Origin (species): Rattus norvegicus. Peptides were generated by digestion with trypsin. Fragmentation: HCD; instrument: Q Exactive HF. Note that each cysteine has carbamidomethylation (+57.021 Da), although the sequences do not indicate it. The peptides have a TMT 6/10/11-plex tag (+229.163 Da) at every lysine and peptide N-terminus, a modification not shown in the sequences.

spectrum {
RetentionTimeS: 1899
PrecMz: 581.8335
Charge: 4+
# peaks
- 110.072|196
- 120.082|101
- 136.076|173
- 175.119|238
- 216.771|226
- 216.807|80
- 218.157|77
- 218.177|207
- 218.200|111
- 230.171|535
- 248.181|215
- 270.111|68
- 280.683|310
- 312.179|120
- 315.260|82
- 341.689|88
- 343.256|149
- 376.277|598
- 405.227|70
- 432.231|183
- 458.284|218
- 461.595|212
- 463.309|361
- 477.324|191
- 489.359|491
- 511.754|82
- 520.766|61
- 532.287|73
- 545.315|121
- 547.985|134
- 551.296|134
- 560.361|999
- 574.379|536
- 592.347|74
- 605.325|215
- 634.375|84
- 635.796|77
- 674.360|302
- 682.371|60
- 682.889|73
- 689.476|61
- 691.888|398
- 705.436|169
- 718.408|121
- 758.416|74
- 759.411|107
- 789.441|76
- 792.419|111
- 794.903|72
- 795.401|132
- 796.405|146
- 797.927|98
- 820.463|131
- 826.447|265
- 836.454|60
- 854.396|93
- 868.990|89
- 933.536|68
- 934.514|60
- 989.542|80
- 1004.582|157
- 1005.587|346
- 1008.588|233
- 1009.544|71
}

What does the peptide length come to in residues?
15 residues in total.

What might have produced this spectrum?
SDLHIKDDPDGIPSK
Est. probability: 99%

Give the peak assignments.
| m/z | ion |
|---|---|
| 110.072 | immonium H |
| 230.171 | whole tag |
| 270.111 | internal-PDG |
| 280.683 | y3++ |
| 341.689 | b4++ |
| 376.277 | y1 |
| 432.231 | b2 |
| 461.595 | b8+++ |
| 463.309 | y2 |
| 532.287 | b10+++ |
| 545.315 | b3 |
| 551.296 | b11+++ |
| 560.361 | y3 |
| 634.375 | b7++ |
| 682.371 | b4 |
| 682.889 | b8-H2O++ |
| 691.888 | b8++ |
| 797.927 | b10++ |
| 826.447 | b11++ |

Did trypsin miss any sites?
1 missed, following K6.

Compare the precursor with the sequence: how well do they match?
The deviation from the calculated m/z of 581.8321 is +2.4 ppm.

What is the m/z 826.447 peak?
Assignment for m/z 826.447: b11++, i.e. the first 11 residues (SDLHIKDDPDG), charge 2+.

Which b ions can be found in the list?
b2, b3, b4, b7, b8, b10 and b11.